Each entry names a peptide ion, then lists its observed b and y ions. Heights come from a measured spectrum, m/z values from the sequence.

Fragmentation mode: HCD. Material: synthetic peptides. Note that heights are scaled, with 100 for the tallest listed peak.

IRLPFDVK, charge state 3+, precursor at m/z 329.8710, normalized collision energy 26
mz 147.113, h 28, ann y1 | mz 192.142, h 5, ann b3^2 |
mz 240.668, h 7, ann b4^2 | mz 246.181, h 49, ann y2 |
mz 270.192, h 36, ann b2 | mz 303.168, h 6, ann y5^2 |
mz 361.208, h 29, ann y3 | mz 383.277, h 100, ann b3 |
mz 437.761, h 15, ann y7^2 | mz 480.329, h 2, ann b4 |
mz 508.277, h 25, ann y4 | mz 605.329, h 11, ann y5 |
mz 627.398, h 3, ann b5 | mz 742.425, h 3, ann b6

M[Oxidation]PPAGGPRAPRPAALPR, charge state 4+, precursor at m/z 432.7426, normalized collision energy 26
mz 245.095, h 1, ann b2 | mz 439.262, h 4, ann y13^3 |
mz 462.941, h 10, ann y14^3 | mz 495.292, h 100, ann y15^3 |
mz 527.643, h 42, ann y16^3 | mz 624.383, h 2, ann y6

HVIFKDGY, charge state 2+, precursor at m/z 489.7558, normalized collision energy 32
mz 182.081, h 40, ann y1 | mz 237.135, h 100, ann b2 |
mz 239.103, h 16, ann y2 | mz 350.219, h 24, ann b3 |
mz 354.130, h 3, ann y3 | mz 370.708, h 18, ann b6^2 |
mz 399.219, h 12, ann b7^2 | mz 482.225, h 57, ann y4 |
mz 497.287, h 10, ann b4 | mz 625.382, h 4, ann b5 |
mz 629.293, h 41, ann y5 | mz 740.409, h 3, ann b6 |
mz 742.377, h 47, ann y6 | mz 797.430, h 9, ann b7 |
mz 841.445, h 18, ann y7

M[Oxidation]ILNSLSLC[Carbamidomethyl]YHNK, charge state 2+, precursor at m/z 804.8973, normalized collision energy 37
mz 147.113, h 10, ann y1 | mz 261.127, h 100, ann b2 |
mz 261.156, h 42, ann y2 | mz 374.211, h 80, ann b3 |
mz 398.215, h 85, ann y3 | mz 488.254, h 6, ann b4 |
mz 561.278, h 35, ann y4 | mz 721.309, h 49, ann y5 |
mz 834.393, h 27, ann y6 | mz 921.425, h 56, ann y7 |
mz 1034.509, h 21, ann y8 | mz 1121.541, h 28, ann y9 |
mz 1235.584, h 35, ann y10 | mz 1348.639, h 20, ann b11

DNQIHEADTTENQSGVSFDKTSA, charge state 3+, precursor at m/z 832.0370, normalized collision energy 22
mz 177.087, h 40, ann y2 | mz 278.135, h 9, ann y3 |
mz 358.136, h 9, ann b3 | mz 406.230, h 22, ann y4 |
mz 521.257, h 17, ann y5 | mz 608.279, h 12, ann b5 |
mz 620.794, h 10, ann y12^2 | mz 668.325, h 23, ann y6 |
mz 684.787, h 22, ann b12^2 | mz 748.816, h 65, ann b13^2 |
mz 755.357, h 100, ann y7 | mz 792.332, h 53, ann b14^2 |
mz 820.843, h 10, ann b15^2 | mz 854.425, h 23, ann y8 |
mz 870.377, h 35, ann b16^2 | mz 911.447, h 57, ann y9 |
mz 913.893, h 14, ann b17^2 | mz 923.385, h 15, ann b8 |
mz 998.479, h 65, ann y10 | mz 1125.481, h 16, ann b10 |
mz 1126.537, h 16, ann y11 | mz 1159.512, h 28, ann b21^2 |
mz 1254.523, h 21, ann b11

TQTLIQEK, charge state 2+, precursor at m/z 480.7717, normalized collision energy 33
mz 147.113, h 17, ann y1 | mz 230.114, h 66, ann b2 |
mz 259.153, h 1, ann y4^2 | mz 276.155, h 23, ann y2 |
mz 315.695, h 1, ann y5^2 | mz 331.161, h 11, ann b3 |
mz 404.214, h 42, ann y3 | mz 444.245, h 2, ann b4 |
mz 517.298, h 61, ann y4 | mz 557.329, h 2, ann b5 |
mz 630.382, h 33, ann y5 | mz 731.430, h 100, ann y6 |
mz 859.488, h 2, ann y7

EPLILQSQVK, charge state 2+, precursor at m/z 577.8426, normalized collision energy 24
mz 147.113, h 7, ann y1 | mz 227.103, h 1, ann b2 |
mz 246.181, h 4, ann y2 | mz 340.187, h 3, ann b3 |
mz 351.711, h 1, ann y6^2 | mz 374.240, h 2, ann y3 |
mz 453.271, h 3, ann b4 | mz 461.272, h 21, ann y4 |
mz 464.795, h 7, ann y8^2 | mz 513.321, h 6, ann y9^2 |
mz 566.355, h 1, ann b5 | mz 589.330, h 44, ann y5 |
mz 702.414, h 100, ann y6 | mz 815.499, h 16, ann y7 |
mz 928.583, h 9, ann y8

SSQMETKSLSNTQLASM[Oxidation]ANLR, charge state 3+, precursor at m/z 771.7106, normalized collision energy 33
mz 175.071, h 9, ann b2 | mz 175.119, h 17, ann y1 |
mz 288.203, h 11, ann y2 | mz 303.130, h 24, ann b3 |
mz 354.179, h 4, ann y6^2 | mz 402.246, h 11, ann y3 |
mz 434.170, h 13, ann b4 | mz 473.283, h 23, ann y4 |
mz 563.213, h 8, ann b5 | mz 597.277, h 3, ann b11^2 |
mz 620.318, h 12, ann y5 | mz 647.801, h 14, ann b12^2 |
mz 664.261, h 4, ann b6 | mz 707.350, h 67, ann y6 |
mz 778.388, h 100, ann y7 | mz 879.388, h 9, ann b8 |
mz 891.472, h 61, ann y8 | mz 992.472, h 15, ann b9 |
mz 1019.530, h 18, ann y9 | mz 1079.504, h 4, ann b10 |
mz 1193.547, h 3, ann b11

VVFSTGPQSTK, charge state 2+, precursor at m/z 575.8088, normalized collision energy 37
mz 147.113, h 8, ann y1 | mz 199.144, h 100, ann b2 |
mz 248.160, h 7, ann y2 | mz 280.656, h 6, ann y5^2 |
mz 309.166, h 2, ann y6^2 | mz 335.193, h 36, ann y3 |
mz 346.213, h 5, ann b3 | mz 359.690, h 2, ann y7^2 |
mz 463.251, h 5, ann y4 | mz 526.275, h 1, ann y10^2 |
mz 560.304, h 53, ann y5 | mz 617.325, h 72, ann y6 |
mz 718.373, h 55, ann y7 | mz 805.405, h 67, ann y8 |
mz 952.473, h 80, ann y9 | mz 1051.542, h 6, ann y10